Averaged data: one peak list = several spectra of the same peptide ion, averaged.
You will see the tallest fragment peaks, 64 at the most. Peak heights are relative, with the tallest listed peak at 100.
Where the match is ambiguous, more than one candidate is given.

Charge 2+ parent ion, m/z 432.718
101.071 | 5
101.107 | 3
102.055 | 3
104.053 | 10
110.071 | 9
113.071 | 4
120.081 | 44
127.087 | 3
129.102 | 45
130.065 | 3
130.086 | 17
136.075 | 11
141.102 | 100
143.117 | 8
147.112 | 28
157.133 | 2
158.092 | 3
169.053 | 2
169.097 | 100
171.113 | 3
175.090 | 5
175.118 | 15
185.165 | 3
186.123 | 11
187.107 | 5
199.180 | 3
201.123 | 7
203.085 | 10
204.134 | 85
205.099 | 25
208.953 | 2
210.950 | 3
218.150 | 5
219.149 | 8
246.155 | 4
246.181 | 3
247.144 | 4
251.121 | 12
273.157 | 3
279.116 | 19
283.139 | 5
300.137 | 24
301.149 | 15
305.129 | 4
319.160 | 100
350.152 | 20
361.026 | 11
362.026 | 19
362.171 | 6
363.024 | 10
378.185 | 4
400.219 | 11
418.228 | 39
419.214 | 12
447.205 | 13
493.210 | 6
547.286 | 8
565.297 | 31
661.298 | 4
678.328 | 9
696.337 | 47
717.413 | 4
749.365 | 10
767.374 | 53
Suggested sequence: PAMFVN(deam)GK (confident, 99%)
Share of listed intensity explained: 81%
From protein: Thiol:disulfide interchange protein DsbA (dsbA, P0AEG4)
Location: 170-177
Fragment annotation: 101.107 (imm(K)), 104.053 (imm(M)), 120.081 (imm(F)), 129.102 (y1-H2O), 130.086 (y1-NH3), 141.102 (a2), 147.112 (y1), 169.097 (b2), 175.090 (internal AM-CO), 186.123 (y2-H2O), 187.107 (y2-NH3), 203.085 (internal AM), 204.134 (y2), 219.149 (internal FV-CO), 247.144 (internal FV), 251.121 (internal MF-CO), 279.116 (internal MF), 300.137 (b3), 301.149 (y3-H2O), 319.160 (y3), 350.152 (internal AMF), 362.171 (internal FVN(deam)), 378.185 (internal MFV), 400.219 (y4-H2O), 418.228 (y4), 419.214 (a4), 447.205 (b4), 493.210 (internal MFVN(deam)), 565.297 (y5), 661.298 (b6), 696.337 (y6), 767.374 (y7)

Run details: Taxonomy: Escherichia coli. Fragmentation technique: HCD.